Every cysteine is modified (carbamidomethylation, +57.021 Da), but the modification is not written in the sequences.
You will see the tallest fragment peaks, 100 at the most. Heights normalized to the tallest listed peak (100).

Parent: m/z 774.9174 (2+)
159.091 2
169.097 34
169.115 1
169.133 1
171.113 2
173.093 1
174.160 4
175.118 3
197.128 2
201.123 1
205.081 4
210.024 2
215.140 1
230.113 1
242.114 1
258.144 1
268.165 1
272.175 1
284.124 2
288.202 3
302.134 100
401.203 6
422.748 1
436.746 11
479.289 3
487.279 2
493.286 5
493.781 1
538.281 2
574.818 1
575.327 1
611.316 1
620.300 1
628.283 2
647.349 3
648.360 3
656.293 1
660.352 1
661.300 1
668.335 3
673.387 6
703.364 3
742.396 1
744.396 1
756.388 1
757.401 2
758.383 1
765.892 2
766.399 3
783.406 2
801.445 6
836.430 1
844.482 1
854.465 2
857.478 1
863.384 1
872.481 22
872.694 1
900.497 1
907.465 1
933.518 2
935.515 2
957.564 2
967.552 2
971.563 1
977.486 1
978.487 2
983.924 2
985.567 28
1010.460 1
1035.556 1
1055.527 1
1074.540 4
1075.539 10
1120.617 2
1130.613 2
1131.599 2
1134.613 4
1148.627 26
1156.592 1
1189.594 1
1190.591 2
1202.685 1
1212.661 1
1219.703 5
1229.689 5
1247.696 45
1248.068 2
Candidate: KGSITSVQAIYVPAD
Confidence: very high, 99%
Mass error: +0.5 ppm | Matched intensity: 75% | Cleavages seen: 7 of 14 | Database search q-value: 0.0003 | Measured neutral mass: 1547.820 Da | Termini: one end was not made by the enzyme | Order taken from the database: K1-V7, A14-D15
Annotated peaks: y2 (205.081), y3 (302.134), y4 (401.203), b7 (673.387), b8 (801.445), b9 (872.481), b9^2 (436.746), b10 (985.567), b10^2 (493.286), b11 (1148.627), b11^2 (574.818), b12 (1247.696), y3-H2O (284.124), b2-NH3 (169.097), b9-H2O (854.465), b10-H2O (967.552), b11-H2O (1130.613), b11-NH3 (1131.599), b12-H2O (1229.689), a9 (844.482), a10 (957.564), a12 (1219.703), parent-NH3^2 (766.399), int(VP-CO) (169.133), int(VP) (197.128), int(SI) (201.123), int(IT) (215.140), int(GSI) (258.144), int(VPA) (268.165)

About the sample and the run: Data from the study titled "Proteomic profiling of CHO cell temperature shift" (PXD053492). Sample species: Cricetulus griseus. Experimental condition: strain: CHO-K1 (monoclonal antibody producing); material: cells; medium: SFM-II; treatment: temperature shift to 31 °C. Proteins were subjected to digestion with trypsin. Fragmentation by HCD; spectra measured on Orbitrap Eclipse.